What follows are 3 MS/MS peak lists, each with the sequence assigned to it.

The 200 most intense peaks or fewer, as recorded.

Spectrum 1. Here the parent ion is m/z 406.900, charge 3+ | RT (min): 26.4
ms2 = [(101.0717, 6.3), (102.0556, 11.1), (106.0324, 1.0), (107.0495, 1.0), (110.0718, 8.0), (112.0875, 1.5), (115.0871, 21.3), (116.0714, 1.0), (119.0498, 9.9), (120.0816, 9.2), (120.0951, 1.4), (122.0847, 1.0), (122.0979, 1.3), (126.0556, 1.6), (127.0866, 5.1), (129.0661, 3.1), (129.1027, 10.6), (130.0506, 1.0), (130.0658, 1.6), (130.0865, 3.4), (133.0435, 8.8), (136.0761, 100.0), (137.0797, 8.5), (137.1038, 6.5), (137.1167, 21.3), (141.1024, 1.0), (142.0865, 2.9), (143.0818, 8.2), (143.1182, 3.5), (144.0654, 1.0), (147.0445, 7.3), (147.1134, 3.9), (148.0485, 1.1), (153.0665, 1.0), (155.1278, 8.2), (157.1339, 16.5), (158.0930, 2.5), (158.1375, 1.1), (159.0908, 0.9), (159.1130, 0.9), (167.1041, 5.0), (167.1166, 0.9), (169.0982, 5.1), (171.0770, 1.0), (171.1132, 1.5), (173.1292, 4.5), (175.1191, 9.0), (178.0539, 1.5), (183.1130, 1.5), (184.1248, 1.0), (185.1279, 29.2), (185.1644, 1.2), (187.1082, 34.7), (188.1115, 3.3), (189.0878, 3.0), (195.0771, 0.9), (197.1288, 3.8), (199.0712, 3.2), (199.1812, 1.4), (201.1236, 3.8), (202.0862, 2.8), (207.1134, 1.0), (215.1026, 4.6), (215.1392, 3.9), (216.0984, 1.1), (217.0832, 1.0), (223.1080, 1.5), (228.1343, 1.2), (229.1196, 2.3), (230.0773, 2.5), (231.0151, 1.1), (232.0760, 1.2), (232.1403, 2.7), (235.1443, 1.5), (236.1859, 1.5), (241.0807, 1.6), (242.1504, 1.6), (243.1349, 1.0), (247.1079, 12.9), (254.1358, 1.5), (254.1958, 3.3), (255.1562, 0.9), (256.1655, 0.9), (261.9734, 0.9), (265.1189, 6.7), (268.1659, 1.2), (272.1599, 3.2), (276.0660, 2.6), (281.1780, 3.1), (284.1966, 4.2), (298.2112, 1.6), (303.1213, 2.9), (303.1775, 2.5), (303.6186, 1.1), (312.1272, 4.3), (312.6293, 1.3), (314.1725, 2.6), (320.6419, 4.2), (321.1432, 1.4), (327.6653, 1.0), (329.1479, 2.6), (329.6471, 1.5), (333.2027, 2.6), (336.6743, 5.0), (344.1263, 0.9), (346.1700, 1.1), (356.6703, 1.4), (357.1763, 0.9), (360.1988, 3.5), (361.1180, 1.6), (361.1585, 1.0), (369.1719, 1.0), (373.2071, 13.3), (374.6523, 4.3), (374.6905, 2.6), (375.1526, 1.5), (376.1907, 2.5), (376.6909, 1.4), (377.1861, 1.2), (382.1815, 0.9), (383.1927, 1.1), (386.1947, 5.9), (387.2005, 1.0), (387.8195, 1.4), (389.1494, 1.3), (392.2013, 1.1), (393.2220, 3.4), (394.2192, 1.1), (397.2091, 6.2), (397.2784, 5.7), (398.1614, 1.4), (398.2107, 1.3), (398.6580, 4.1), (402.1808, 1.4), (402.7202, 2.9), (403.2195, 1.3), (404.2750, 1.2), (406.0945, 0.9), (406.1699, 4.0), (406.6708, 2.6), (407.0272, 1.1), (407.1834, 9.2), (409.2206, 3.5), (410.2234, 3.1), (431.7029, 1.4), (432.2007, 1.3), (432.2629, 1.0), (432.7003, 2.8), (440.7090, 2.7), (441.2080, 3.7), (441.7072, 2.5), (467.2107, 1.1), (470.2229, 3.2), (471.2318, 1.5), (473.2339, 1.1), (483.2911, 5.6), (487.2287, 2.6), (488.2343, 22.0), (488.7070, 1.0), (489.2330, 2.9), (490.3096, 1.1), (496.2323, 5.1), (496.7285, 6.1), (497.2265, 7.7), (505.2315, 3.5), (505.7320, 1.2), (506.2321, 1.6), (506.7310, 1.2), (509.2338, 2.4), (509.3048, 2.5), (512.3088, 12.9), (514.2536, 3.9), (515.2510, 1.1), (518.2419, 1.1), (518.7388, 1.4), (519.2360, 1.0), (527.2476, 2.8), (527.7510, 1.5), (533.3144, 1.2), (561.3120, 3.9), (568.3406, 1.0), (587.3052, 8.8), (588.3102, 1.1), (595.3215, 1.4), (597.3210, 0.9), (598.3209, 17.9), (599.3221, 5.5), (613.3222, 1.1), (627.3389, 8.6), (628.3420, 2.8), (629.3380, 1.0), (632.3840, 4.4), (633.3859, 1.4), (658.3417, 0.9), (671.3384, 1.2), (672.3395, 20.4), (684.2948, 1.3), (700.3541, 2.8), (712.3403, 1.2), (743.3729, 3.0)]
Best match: VK[Label:13C(6)15N(2)]VEPAVDTSR[Label:13C(6)15N(4)]
Assignment confidence: almost certain, 99%
PTMs: a heavy SILAC label on K2 and a heavy SILAC label on R11; Monoisotopic mass: 1217.6735 Da; Backbone bonds with an ion: 7 of 10
Explained peaks: 185.13 is y1 | 272.16 is y2 | 373.21 is y3 | 187.11 is y3(2+) | 488.23 is y4 | 587.31 is y5 | 658.34 is y6 | 236.19 is b2 | 281.18 is b5(2+) | 632.38 is b6 | 167.12 is y1-H2O | 470.22 is y4-H2O | 102.06 is imm(E) | 489.23 is y4 isotope | 588.31 is y5 isotope | 633.39 is b6 isotope

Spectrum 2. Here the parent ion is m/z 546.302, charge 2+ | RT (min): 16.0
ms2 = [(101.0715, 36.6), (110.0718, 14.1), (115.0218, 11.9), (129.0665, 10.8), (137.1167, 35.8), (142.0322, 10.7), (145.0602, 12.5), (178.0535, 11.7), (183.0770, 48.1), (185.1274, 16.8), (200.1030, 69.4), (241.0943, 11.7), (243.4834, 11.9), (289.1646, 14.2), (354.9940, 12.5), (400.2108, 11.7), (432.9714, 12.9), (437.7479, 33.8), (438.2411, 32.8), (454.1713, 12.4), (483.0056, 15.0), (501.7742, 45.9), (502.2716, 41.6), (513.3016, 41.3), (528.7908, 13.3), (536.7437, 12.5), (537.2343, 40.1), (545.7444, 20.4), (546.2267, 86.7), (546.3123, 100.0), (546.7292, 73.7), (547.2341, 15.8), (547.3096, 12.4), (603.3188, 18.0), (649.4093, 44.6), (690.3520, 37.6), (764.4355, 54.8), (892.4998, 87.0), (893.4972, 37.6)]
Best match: AQQDK[Label:13C(6)15N(2)]LNTR[Label:13C(6)15N(4)]
Assignment confidence: almost certain, 99%
PTMs: a heavy SILAC label on K5 and a heavy SILAC label on R9; Monoisotopic mass: 1090.5850 Da; Backbone bonds with an ion: 5 of 8
Explained peaks: 185.13 is y1 | 513.30 is y4 | 649.41 is y5 | 764.44 is y6 | 892.50 is y7 | 200.10 is b2 | 437.75 is y7-H2O(2+) | 438.24 is y7-NH3(2+) | 501.77 is y8-H2O(2+) | 183.08 is b2-NH3 | 101.07 is imm(Q) | 502.27 is y8-H2O(2+) isotope | 893.50 is y7 isotope

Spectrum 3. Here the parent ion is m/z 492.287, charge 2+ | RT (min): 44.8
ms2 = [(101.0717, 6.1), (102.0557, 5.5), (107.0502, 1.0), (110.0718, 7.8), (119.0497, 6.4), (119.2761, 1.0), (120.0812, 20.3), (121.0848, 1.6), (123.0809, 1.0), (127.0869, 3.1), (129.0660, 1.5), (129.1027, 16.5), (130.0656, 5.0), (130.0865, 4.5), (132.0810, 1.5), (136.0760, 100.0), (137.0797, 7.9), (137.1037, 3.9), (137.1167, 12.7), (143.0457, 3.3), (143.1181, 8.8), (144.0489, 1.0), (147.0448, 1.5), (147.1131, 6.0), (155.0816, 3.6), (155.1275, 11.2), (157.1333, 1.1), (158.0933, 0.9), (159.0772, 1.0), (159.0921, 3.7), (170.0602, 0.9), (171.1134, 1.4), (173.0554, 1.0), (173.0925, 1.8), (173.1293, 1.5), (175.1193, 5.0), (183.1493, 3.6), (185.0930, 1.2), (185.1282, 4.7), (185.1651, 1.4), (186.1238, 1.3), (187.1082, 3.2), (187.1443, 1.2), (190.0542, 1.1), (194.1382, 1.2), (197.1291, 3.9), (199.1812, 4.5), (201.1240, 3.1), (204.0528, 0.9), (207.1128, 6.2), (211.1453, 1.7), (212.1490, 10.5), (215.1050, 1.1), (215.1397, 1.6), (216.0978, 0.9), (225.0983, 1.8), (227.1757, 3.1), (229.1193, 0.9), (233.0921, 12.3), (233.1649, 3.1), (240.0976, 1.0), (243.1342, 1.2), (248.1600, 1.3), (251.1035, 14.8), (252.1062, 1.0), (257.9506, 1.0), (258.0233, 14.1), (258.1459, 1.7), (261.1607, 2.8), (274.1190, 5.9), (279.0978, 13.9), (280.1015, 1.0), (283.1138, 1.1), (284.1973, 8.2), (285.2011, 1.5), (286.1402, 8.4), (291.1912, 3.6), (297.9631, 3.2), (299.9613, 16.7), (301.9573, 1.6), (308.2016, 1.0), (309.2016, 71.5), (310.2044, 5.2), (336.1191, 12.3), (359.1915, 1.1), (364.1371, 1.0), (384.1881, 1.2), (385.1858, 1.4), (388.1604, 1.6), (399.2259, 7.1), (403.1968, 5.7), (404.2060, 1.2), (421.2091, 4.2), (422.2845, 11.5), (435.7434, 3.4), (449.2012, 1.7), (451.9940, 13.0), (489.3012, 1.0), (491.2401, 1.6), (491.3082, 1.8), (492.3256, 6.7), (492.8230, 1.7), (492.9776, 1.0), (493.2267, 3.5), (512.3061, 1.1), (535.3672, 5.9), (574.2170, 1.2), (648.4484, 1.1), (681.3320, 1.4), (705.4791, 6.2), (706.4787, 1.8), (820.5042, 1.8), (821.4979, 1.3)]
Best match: YDGIILPGK[Label:13C(6)15N(2)]
Assignment confidence: almost certain, 99%
PTMs: a heavy SILAC label on K9; Monoisotopic mass: 982.5579 Da; Backbone bonds with an ion: 8 of 8
Explained peaks: 155.13 is y1 | 212.15 is y2 | 309.20 is y3 | 422.28 is y4 | 535.37 is y5 | 648.45 is y6 | 705.48 is y7 | 820.50 is y8 | 279.10 is b2 | 336.12 is b3 | 449.20 is b4 | 137.12 is y1-H2O | 194.14 is y2-H2O | 291.19 is y3-H2O | 251.10 is a2 | 421.21 is a4 | 127.09 is internal-PG-CO | 143.12 is internal-GI-CO | 155.08 is internal-PG | 171.11 is internal-GI | 173.06 is internal-DG | 183.15 is internal-LP-CO | 199.18 is internal-II-CO | 211.15 is internal-LP | 227.18 is internal-II | 284.20 is internal-GII | 286.14 is internal-DGI | 399.23 is internal-DGII | 136.08 is imm(Y) | 137.08 is imm(Y) isotope | 252.11 is a2 isotope | 280.10 is b2 isotope | 285.20 is internal-GII isotope | 310.20 is y3 isotope | 706.48 is y7 isotope

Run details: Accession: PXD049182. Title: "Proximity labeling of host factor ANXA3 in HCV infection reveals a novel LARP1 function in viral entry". SILAC-labeled Huh7.5 cells, biotin labeling, streptavidin pull-down of mixed light/heavy lysates, SDS-PAGE and in-gel trypsin digestion; nanoAcquity C18 60 min gradient, Q Exactive DDA top15 HCD. The sample: organism: Homo sapiens; hepatitis C virus; strain: Huh7.5; material: cell lysate streptavidin pull-down; extract: biotinylated proteins, streptavidin enrichment, in-gel trypsin digest. Digestion enzyme: trypsin. Fragment spectra were generated by HCD and measured on Q Exactive.